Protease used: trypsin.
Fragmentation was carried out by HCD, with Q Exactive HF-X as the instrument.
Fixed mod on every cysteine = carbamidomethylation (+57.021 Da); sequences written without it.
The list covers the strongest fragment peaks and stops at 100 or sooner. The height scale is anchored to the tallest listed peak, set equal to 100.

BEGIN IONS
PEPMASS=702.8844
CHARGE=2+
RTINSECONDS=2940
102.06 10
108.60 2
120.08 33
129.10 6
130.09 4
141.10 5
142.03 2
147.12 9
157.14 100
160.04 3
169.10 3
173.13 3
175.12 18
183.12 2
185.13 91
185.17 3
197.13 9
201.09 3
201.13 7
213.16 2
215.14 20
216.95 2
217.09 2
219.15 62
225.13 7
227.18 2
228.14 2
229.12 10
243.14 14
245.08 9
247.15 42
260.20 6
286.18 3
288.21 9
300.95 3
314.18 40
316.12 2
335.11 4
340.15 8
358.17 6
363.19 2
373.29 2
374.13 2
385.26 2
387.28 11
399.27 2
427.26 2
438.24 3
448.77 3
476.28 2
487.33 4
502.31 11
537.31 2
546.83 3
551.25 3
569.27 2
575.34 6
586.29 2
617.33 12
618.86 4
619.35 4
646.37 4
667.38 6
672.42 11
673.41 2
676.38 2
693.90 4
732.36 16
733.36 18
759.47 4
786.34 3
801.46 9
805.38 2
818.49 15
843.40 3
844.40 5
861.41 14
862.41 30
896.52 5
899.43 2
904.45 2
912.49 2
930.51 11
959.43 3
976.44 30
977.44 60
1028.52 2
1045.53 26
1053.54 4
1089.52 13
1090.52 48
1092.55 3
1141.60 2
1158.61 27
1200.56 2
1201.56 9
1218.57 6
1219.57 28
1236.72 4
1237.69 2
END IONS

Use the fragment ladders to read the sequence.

The precursor is at m/z 702.8844, its charge is 2+, and its neutral mass is 1403.754 Da.

y ladder (C-terminus first), start = water + proton (19.018):
y1 147.12: +128.10 = K
y2 260.20: +113.08 = L/I
y3 373.29: +113.09 = L/I
y4 487.33: +114.04 = N
y6 672.42: +185.09 = a gap consistent with A + N, or G + Q
y7 801.46: +129.04 = E
y8 930.51: +129.05 = E
y9 1045.53: +115.02 = D
y10 1158.61: +113.08 = L/I
Taking the last y ion from MH+ leaves 246.15 = a gap consistent with F + V

What the steps support is [gap 246.15]LDEE[gap 185.09]NLLK; they leave the rest open. L = Leu or Ile.

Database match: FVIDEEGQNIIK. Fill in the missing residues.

246.15 = FV (calculated 246.137)
185.09 = GQ (calculated 185.080)
The peptide's calculated mass is 1403.730 Da.

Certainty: 0.99
Fragment assignments:
y1 147.12
y2 260.20
y3 373.29
y4 487.33
y6 672.42
y7 801.46
y8 930.51
y9 1045.53
y10 1158.61
b2 247.15
y1-18 129.10
y1-17 130.09
y8-18 912.49
y10-17 1141.60
b5-18 586.29
a2 219.15
EEG internal 316.12
IDE-18 internal 340.15
IDE internal 358.17
DEE internal 374.13
E immonium 102.06
F immonium 120.08
Further peaks fit a co-eluting peptide: ALELDEDDDVLR [z=2] - y1 175.12, b2 185.13, y2 288.21, b3 314.18, y3 387.28, b4 427.26, y4 502.31, y5 617.33, y6 732.36, y7 861.41, y8 976.44, y9 1089.52, y10 1218.57